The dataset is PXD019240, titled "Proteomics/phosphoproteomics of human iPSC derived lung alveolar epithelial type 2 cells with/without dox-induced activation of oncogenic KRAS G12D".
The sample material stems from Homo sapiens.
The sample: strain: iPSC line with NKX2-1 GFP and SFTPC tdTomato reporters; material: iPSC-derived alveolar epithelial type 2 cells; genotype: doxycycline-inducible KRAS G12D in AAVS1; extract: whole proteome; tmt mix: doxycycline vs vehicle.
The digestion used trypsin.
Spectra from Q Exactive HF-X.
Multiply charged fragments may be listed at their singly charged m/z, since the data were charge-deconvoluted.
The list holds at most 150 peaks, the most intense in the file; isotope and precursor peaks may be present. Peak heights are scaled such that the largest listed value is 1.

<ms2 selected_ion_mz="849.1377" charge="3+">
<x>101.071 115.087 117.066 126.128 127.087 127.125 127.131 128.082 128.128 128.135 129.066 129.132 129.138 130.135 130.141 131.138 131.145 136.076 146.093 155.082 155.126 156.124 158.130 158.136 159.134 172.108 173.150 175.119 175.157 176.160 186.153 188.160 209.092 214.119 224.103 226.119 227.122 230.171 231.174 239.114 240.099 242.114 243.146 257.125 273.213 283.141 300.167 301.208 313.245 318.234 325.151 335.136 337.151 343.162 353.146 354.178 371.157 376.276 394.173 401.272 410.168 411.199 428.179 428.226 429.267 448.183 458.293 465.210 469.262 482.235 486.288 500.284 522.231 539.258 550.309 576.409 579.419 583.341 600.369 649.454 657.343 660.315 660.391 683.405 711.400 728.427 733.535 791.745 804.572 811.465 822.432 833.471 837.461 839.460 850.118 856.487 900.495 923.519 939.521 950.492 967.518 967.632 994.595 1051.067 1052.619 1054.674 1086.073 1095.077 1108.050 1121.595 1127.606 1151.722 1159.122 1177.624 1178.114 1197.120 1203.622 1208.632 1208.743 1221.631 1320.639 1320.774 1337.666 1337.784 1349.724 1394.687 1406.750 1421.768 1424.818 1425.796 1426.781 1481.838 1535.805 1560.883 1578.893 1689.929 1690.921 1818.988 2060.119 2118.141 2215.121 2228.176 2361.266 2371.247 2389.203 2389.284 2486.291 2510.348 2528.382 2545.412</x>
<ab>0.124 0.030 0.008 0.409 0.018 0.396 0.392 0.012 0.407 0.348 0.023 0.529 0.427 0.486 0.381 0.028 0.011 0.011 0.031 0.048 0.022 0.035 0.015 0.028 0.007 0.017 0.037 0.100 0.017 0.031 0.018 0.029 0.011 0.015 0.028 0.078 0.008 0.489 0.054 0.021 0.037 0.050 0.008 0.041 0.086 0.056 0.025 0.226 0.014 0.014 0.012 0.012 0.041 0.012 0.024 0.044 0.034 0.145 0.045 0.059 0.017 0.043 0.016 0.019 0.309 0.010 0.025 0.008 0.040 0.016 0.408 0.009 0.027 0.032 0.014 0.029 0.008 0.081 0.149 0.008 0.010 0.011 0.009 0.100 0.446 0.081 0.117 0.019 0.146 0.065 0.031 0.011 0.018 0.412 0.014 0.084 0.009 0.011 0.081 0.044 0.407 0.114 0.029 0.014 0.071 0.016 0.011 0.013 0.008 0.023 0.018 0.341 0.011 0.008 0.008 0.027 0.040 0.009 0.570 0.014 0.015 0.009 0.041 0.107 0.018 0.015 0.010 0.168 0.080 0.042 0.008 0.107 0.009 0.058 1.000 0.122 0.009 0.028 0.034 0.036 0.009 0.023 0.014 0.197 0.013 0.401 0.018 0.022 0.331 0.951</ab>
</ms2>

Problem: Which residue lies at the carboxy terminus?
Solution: Lysine [K].

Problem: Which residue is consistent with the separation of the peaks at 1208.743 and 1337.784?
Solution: The gap is 129.041, which matches glutamate (E), residue mass 129.043.

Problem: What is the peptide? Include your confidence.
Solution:
  [+229.1629]-AQGPQQQPGSEGPSYAK[+229.1629]K[+229.1629] (0.99)

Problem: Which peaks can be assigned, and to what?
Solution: 376.276 [y1] | 733.535 [y2] | 804.572 [y3] | 967.632 [y4] | 1054.674 [y5] | 1151.722 [y6] | 1208.743 [y7] | 1337.784 [y8] | 1424.818 [y9] | 1481.838 [y10] | 1578.893 [y11] | 2060.119 [y15] | 301.208 [b1] | 429.267 [b2] | 486.288 [b3] | 583.341 [b4] | 711.400 [b5] | 839.460 [b6] | 967.518 [b7] | 1121.595 [b9] | 1208.632 [b10] | 1337.666 [b11] | 1394.687 [b12] | 660.391 [y8-H2O(2+)] | 1560.883 [y11-H2O] | 1689.929 [y12-NH3] | 2228.176 [y17-NH3] | 469.262 [b3-NH3] | 822.432 [b6-NH3] | 950.492 [b7-NH3] | 1320.639 [b11-NH3] | 273.213 [a1] | 401.272 [a2] | 458.293 [a3] | 683.405 [a5] | 811.465 [a6] | 939.521 [a7] | 2545.412 [prec] | 127.087 [int(GP-CO)] | 155.082 [int(GP)] | 224.103 [int(PGS-H2O)] | 226.119 [int(PQ)] | 242.114 [int(PGS)] | 257.125 [int(QQ)] | 283.141 [int(QGP)] | 354.178 [int(PQQ)] | 371.157 [int(PGSE)] | 411.199 [int(QGPQ)] | 428.179 [int(PGSEG)] | 482.235 [int(PQQQ)] | 101.071 [imm Q] | 136.076 [imm Y] | 230.171 [cleaved tag] | 126.128 [reporter ion] | 127.125 [reporter ion] | 127.131 [reporter ion] | 128.128 [reporter ion] | 128.135 [reporter ion] | 129.132 [reporter ion] | 129.138 [reporter ion] | 130.135 [reporter ion] | 130.141 [reporter ion] | 131.138 [reporter ion] | 131.145 [reporter ion] | 227.122 [int(PQ) M+1] | 231.174 [cleaved tag M+1] | 1690.921 [y12-NH3 M+1]

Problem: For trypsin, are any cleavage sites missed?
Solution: 1 in total, after K17.